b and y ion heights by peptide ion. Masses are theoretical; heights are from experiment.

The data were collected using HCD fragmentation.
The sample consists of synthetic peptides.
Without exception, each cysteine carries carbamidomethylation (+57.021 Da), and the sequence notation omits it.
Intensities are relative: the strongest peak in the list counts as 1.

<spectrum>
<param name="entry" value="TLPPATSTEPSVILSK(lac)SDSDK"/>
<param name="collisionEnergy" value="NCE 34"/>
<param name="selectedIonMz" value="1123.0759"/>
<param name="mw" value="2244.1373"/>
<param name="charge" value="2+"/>
<mz_values>147.113 215.139 262.140 349.172 464.199 551.231 751.347 838.379 951.463 967.484 1016.010 1064.547 1347.700 1476.743 1664.823 1765.870</mz_values>
<intensity_values>0.104 0.112 0.061 0.147 0.096 0.173 0.150 0.247 0.258 0.143 1.000 0.152 0.451 0.068 0.079 0.053</intensity_values>
<assignment>"y1" "b2" "y2" "y3" "y4" "y5" "y6" "y7" "y8" "y18²⁺" "y19²⁺" "y9" "y12" "y13" "y15" "y16"</assignment>
</spectrum>

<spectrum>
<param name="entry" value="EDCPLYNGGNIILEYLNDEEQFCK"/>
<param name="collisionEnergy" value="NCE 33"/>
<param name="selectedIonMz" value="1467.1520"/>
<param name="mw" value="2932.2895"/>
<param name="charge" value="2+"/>
<mz_values>307.143 405.107 454.212 615.244 711.313 840.356 955.383 1069.426 1182.510 1345.573 1474.615 1587.700 1700.784</mz_values>
<intensity_values>0.546 0.605 0.667 0.605 0.666 0.765 0.618 0.739 0.752 1.000 0.588 0.516 0.562</intensity_values>
<assignment>"y2" "b3" "y3" "b5" "y5" "y6" "y7" "y8" "y9" "y10" "y11" "y12" "y13"</assignment>
</spectrum>

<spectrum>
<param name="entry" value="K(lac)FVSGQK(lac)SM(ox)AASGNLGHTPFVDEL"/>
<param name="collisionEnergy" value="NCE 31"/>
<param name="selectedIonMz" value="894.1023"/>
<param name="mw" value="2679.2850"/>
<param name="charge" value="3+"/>
<mz_values>132.102 261.145 348.192 376.171 447.260 460.248 479.237 503.764 534.292 577.282 591.314 612.800 648.319 691.835 719.361 719.372 764.376 777.367 820.409 833.909 837.893 862.420 919.488 957.468 981.467 981.473 1006.520 1014.489 1045.497 1103.533 1153.068 1210.581 1224.593 1241.616 1298.638 1382.662 1385.670 1456.707 1527.744 1723.832 1761.811</mz_values>
<intensity_values>0.640 0.360 1.000 0.516 0.691 0.508 0.137 0.254 0.301 0.455 0.206 0.195 0.123 0.033 0.645 0.645 0.018 0.109 0.145 0.058 0.133 0.178 0.290 0.220 0.256 0.256 0.113 0.255 0.016 0.071 0.044 0.136 0.149 0.038 0.103 0.061 0.277 0.146 0.033 0.026 0.034</intensity_values>
<assignment>"y1" "y2" "b2" "y3" "b3" "b7²⁺" "y8²⁺" "b8²⁺" "b4" "b9²⁺" "b5" "b10²⁺" "b11²⁺" "b12²⁺" "y6" "b6" "y15²⁺" "b14²⁺" "y7" "b15²⁺" "y16²⁺" "b16²⁺" "b7" "y8" "y18²⁺" "b18²⁺" "b8" "y9" "y19²⁺" "b20²⁺" "b21²⁺" "b22²⁺" "b10" "y11" "y12" "b12" "y13" "y14" "y15" "b16" "y17"</assignment>
</spectrum>

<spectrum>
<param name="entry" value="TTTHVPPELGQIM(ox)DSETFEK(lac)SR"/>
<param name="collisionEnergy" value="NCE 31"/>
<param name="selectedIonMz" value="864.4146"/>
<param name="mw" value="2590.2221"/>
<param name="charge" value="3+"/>
<mz_values>175.119 262.151 296.158 369.693 432.217 441.209 462.267 488.759 517.269 540.278 591.310 637.330 637.841 715.827 734.383 738.378 779.856 839.426 864.909 927.433 968.468 976.510 1000.967 1026.483 1033.531 1055.500 1144.547 1161.590 1170.527 1274.674 1317.563 1421.709 1430.647</mz_values>
<intensity_values>0.127 0.023 0.011 0.008 0.018 0.064 0.060 0.010 0.036 0.122 0.082 0.010 0.004 0.024 0.069 0.020 0.012 0.082 1.000 0.009 0.061 0.021 0.017 0.028 0.037 0.037 0.008 0.033 0.063 0.031 0.031 0.003 0.008</intensity_values>
<assignment>"y1" "y2" "y4²⁺" "y5²⁺" "b8²⁺" "b4" "y3" "b9²⁺" "b10²⁺" "b5" "y4" "b6" "b12²⁺" "y11²⁺" "b7" "y5" "y12²⁺" "y6" "y14²⁺" "b17²⁺" "y7" "b9" "b18²⁺" "y17²⁺" "b10" "y8" "y19²⁺" "b11" "y9" "b12" "y10" "b13" "y11"</assignment>
</spectrum>

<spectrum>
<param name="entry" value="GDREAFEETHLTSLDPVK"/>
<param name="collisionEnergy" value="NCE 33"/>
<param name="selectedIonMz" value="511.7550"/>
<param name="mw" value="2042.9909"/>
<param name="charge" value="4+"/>
<mz_values>147.113 172.121 173.056 246.181 265.122 329.157 338.656 343.234 458.199 458.261 505.287 529.237 555.811 571.345 586.752 620.333 643.294 658.377 676.305 684.854 693.818 737.334 758.388 759.425 805.348 872.509 1009.568 1035.438 1110.615</mz_values>
<intensity_values>0.440 0.035 0.040 0.135 0.091 0.131 0.029 1.000 0.339 0.156 0.150 0.862 0.136 0.033 0.097 0.082 0.046 0.152 0.292 0.150 0.073 0.064 0.080 0.343 0.052 0.221 0.067 0.071 0.032</intensity_values>
<assignment>"y1" "y3²⁺" "b2" "y2" "b5²⁺" "b3" "b6²⁺" "y3" "b4" "y4" "y9²⁺" "b5" "y10²⁺" "y5" "b10²⁺" "y11²⁺" "b11²⁺" "y6" "b6" "y12²⁺" "b12²⁺" "b13²⁺" "y13²⁺" "y7" "b7" "y8" "y9" "b9" "y10"</assignment>
</spectrum>

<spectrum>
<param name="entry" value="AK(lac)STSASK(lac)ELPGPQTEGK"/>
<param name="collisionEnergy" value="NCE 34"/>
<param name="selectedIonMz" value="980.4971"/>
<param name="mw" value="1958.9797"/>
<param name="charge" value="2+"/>
<mz_values>147.113 204.134 272.160 359.193 434.225 659.336 716.357 813.410 814.412 926.494 1055.537 1255.653 1342.685 1413.722 1500.754 1688.834</mz_values>
<intensity_values>0.033 0.042 0.195 0.090 0.079 0.127 0.091 1.000 0.236 0.190 0.067 0.076 0.121 0.044 0.075 0.050</intensity_values>
<assignment>"y1" "y2" "b2" "b3" "y4" "y6" "y7" "y8" "b15²⁺" "y9" "y10" "y11" "y12" "y13" "y14" "y16"</assignment>
</spectrum>

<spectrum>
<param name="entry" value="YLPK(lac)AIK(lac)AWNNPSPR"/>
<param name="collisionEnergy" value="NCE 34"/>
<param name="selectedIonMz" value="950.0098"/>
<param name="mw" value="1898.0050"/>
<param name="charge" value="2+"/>
<mz_values>175.119 272.172 456.257 684.342 811.936 868.478 870.422 941.459 1141.575 1254.659 1325.696 1622.865</mz_values>
<intensity_values>1.000 0.152 0.197 0.163 0.192 0.111 0.364 0.571 0.626 0.370 0.617 0.287</intensity_values>
<assignment>"y1" "y2" "y4" "y6" "y13²⁺" "y14²⁺" "y7" "y8" "y9" "y10" "y11" "y13"</assignment>
</spectrum>

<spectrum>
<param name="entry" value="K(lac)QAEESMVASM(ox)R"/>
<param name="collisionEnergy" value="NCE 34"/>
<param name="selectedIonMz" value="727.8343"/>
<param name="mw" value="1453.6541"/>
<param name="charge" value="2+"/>
<mz_values>175.119 322.154 329.182 400.219 409.186 480.223 579.292 710.332 797.364 926.407 1055.450 1126.487</mz_values>
<intensity_values>0.676 0.081 1.000 0.481 0.093 0.251 0.119 0.234 0.273 0.214 0.276 0.791</intensity_values>
<assignment>"y1" "y2" "b2" "b3" "y3" "y4" "y5" "y6" "y7" "y8" "y9" "y10"</assignment>
</spectrum>

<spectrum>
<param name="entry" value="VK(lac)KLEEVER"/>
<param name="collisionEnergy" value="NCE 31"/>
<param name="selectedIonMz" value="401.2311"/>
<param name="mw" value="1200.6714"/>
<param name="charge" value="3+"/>
<mz_values>175.119 202.119 214.647 266.640 271.189 300.192 304.162 335.710 400.232 403.230 428.287 449.766 451.751 532.273 541.371 551.809 661.315 670.413 774.399 799.456 902.494</mz_values>
<intensity_values>0.922 0.049 0.002 0.006 0.052 0.239 0.692 0.008 0.125 0.278 0.028 0.004 0.291 0.270 0.017 1.000 0.172 0.014 0.292 0.008 0.029</intensity_values>
<assignment>"y1" "y3²⁺" "b3²⁺" "y4²⁺" "b4²⁺" "b2" "y2" "b5²⁺" "b6²⁺" "y3" "b3" "b7²⁺" "y7²⁺" "y4" "b4" "y8²⁺" "y5" "b5" "y6" "b6" "y7"</assignment>
</spectrum>

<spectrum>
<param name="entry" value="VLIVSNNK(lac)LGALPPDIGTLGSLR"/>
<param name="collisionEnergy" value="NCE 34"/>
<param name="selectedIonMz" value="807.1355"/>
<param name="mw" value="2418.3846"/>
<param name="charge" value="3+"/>
<mz_values>175.119 213.160 288.203 326.244 425.312 432.257 470.777 512.344 514.790 527.319 545.341 555.830 563.317 646.388 703.410 740.430 816.494 931.521 940.546 954.531 1028.573 1053.630 1066.602 1110.652 1125.626 1181.689 1238.710 1366.769 1479.853</mz_values>
<intensity_values>0.133 0.258 0.022 0.148 0.046 0.051 0.050 0.012 0.141 0.020 0.041 0.022 0.961 0.039 0.225 0.033 0.293 0.191 0.111 0.018 0.420 0.021 0.021 0.044 1.000 0.054 0.047 0.052 0.017</intensity_values>
<assignment>"y1" "b2" "y2" "b3" "b4" "y4" "b8²⁺" "b5" "y10²⁺" "b9²⁺" "y5" "b10²⁺" "y11²⁺" "y6" "y7" "b7" "y8" "y9" "b8" "y18²⁺" "y10" "b9" "b21²⁺" "b10" "y11" "b11" "y12" "y14" "y15"</assignment>
</spectrum>

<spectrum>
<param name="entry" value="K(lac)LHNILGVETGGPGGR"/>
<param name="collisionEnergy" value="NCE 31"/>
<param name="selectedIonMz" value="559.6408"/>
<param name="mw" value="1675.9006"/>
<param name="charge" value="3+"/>
<mz_values>175.119 193.611 222.122 232.140 250.632 283.158 289.162 301.156 314.207 339.700 365.678 386.215 396.242 424.753 443.236 451.266 474.287 500.258 500.265 538.809 565.309 589.332 601.305 613.828 678.393 682.357 730.348 791.477 829.416 848.499 886.438 947.567 999.522 1076.610</mz_values>
<intensity_values>0.302 0.260 0.100 0.060 0.014 0.061 0.113 0.096 0.034 0.114 0.010 0.484 0.034 0.140 0.421 0.134 0.070 1.000 1.000 0.027 0.302 0.019 0.851 0.021 0.388 0.024 0.560 0.225 0.013 0.681 0.136 0.279 0.007 0.042</intensity_values>
<assignment>"y1" "y4²⁺" "y5²⁺" "y2" "y6²⁺" "b4²⁺" "y3" "y7²⁺" "b2" "b5²⁺" "y8²⁺" "y4" "b6²⁺" "b7²⁺" "y5" "b3" "b8²⁺" "y6" "y11²⁺" "b9²⁺" "b4" "b10²⁺" "y7" "y13²⁺" "b5" "y14²⁺" "y8" "b6" "y9" "b7" "y10" "b8" "y11" "b9"</assignment>
</spectrum>

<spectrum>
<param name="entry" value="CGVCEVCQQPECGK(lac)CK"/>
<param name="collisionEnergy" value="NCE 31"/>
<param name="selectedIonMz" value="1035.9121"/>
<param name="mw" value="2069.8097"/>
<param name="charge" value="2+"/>
<mz_values>147.113 317.128 564.281 927.386 993.359 1594.666</mz_values>
<intensity_values>1.000 0.943 0.517 0.456 0.061 0.503</intensity_values>
<assignment>"y1" "b3" "y4" "y14²⁺" "b8" "y12"</assignment>
</spectrum>